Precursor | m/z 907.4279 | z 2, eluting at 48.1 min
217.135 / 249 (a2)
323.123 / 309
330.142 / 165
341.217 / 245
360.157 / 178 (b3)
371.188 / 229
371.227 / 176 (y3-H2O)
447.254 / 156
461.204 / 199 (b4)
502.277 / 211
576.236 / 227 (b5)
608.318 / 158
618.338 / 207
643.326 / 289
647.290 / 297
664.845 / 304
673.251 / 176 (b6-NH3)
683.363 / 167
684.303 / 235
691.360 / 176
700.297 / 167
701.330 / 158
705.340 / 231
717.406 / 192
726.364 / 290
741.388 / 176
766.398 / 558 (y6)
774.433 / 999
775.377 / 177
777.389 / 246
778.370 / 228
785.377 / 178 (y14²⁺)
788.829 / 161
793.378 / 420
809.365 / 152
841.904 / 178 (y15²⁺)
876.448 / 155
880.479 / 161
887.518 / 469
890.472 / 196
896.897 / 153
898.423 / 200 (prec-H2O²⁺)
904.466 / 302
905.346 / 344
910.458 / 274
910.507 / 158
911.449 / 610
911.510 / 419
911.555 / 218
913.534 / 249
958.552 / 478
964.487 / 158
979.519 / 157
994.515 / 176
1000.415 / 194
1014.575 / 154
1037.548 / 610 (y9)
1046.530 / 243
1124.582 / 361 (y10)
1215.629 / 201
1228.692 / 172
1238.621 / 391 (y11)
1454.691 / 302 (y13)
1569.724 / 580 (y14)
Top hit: MIDTDNSGTITFEELK
Estimated confidence: 99%
Modified residues: none
Calculated mass: 1812.8451 Da
Precursor error: -2.1 ppm
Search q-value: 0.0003
Order not shown by the fragments: G8-I10, T11-K16

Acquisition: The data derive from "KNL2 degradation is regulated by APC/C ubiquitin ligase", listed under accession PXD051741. The sample was taken from Arabidopsis thaliana. Conditions of this sample: extract: IgG bead affinity purification, in-gel tryptic digest. Digestion: trypsin. Data were collected on maXis.